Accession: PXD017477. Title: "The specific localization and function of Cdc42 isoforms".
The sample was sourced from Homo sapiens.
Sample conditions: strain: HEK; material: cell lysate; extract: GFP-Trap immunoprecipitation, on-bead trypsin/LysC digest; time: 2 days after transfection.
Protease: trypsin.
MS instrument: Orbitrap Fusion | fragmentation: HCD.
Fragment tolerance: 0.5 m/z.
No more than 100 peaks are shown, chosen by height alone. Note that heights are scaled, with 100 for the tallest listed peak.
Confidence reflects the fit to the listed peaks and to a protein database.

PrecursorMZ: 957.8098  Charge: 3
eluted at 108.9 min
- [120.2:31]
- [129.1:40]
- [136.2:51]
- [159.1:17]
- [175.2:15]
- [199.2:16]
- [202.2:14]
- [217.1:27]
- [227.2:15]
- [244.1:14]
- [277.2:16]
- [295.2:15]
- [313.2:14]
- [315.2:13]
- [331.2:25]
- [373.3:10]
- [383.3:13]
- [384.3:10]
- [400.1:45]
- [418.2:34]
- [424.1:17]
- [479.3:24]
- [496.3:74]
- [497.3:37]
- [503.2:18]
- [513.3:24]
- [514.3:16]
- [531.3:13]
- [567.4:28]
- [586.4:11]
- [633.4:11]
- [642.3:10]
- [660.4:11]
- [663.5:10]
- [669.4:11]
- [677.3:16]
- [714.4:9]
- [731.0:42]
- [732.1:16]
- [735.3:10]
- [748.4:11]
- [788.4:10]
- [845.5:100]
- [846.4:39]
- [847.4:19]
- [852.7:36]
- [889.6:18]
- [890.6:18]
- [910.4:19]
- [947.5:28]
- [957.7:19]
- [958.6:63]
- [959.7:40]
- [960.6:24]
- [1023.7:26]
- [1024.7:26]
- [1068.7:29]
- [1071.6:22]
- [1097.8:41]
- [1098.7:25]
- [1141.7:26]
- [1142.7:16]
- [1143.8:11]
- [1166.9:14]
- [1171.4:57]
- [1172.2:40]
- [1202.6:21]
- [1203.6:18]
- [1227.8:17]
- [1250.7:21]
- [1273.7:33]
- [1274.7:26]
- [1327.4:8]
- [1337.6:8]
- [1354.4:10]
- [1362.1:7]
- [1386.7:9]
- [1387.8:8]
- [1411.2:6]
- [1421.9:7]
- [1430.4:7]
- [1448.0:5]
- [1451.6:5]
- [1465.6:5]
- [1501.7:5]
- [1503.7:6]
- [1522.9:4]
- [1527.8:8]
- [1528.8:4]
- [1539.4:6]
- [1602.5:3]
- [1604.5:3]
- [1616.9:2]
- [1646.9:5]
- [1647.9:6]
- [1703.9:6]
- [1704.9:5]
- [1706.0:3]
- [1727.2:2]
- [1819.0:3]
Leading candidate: SENSIFFEVDGPYLAMILPASKEEGK
Confidence: confident, 99%
Other candidates: none close
Elemental formula: C130H199N29O42S; Mass error: +1.0 ppm; Backbone bonds with an ion: 16 of 25; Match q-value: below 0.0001; Protein match: DNA polymerase epsilon catalytic subunit A (POLE, Q07864); Measured neutral mass: 2870.408 Da
Peaks accounted for: 845.5 = y8; 1171.4 = y21++; 136.2 = imm. Y; 400.1 = b4-H2O; 1097.8 = y20++; 129.1 = y1-H2O; 846.4 = y8 isotope; 852.7 = y16++; 418.2 = b4; 1273.7 = y12; 120.2 = imm. F; 217.1 = b2; 1274.7 = y12 isotope; 1141.7 = b21++; 331.2 = b3; 513.3 = b5-H2O; 1071.6 = y10; 1202.6 = y11; 910.4 = y17++; 1203.6 = y11 isotope; 1227.8 = y22++; 199.2 = b2-H2O; 677.3 = y6; 313.2 = b3-H2O; 531.3 = b5; 315.2 = y3-H2O; 660.4 = b6-H2O or y6-NH3; 748.4 = y7; 1354.4 = b25-H2O++; 1386.7 = y13; 1387.8 = y13 isotope; 1647.9 = y15 isotope; 1703.9 = y16; 1646.9 = y15; 1704.9 = y16 isotope; 1819.0 = y17